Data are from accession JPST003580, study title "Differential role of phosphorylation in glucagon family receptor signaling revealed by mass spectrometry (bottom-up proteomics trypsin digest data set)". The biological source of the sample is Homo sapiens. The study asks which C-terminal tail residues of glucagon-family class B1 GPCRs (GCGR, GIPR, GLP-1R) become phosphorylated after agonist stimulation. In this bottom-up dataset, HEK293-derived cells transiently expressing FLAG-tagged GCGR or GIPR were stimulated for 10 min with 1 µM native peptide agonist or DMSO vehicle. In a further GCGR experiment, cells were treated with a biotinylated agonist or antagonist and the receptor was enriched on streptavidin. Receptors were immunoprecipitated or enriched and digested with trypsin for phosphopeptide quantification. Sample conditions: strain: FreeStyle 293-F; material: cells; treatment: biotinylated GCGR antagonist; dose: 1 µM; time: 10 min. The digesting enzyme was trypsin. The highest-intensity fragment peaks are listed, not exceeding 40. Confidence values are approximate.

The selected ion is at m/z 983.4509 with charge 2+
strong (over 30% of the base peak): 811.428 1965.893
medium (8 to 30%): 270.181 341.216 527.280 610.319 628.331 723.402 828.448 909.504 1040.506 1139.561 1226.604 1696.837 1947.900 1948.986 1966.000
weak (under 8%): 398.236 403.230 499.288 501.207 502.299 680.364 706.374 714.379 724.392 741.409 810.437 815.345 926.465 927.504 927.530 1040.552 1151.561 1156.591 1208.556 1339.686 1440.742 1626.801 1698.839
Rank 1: SHFEQWGTLTDC[+57.0215]VVMR (uncertain)
Neutral mass: 1964.887 Da
Assignments:
ion	m/z
b(4)	501.207
b(6)	815.345
y(10)	1151.561
p	1965.893